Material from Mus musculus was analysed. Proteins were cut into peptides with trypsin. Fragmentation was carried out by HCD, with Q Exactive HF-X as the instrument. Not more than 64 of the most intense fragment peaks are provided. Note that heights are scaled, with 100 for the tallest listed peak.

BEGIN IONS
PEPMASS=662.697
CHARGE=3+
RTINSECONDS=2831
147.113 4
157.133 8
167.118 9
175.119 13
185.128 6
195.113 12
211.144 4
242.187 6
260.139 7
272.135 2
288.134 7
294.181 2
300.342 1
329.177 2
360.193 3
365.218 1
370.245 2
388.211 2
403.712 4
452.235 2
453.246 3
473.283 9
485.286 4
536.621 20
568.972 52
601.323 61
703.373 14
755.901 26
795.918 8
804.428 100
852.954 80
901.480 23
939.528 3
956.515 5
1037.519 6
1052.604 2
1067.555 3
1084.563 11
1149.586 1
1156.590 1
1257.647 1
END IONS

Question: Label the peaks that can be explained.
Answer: 175.119 y1 +R, 473.283 y4 +IAN, 703.373 y6 +TE, 1156.590 y10, 1257.647 y11 +T, 755.901 y13(2+) +PR, 804.428 y14(2+) +P, 852.954 y15(2+) +P, 568.972 y15(3+), 901.480 y16(2+) +P, 601.323 y16(3+), 185.128 b2 +LA, 272.135 y2-NH3, 795.918 y14-NH3(2+), 167.118 b2-H2O, 157.133 a2, 195.113 PP internal

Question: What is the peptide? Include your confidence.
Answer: LAPPPPRTPEQVTEIANR
Confidence in the match: high, 99%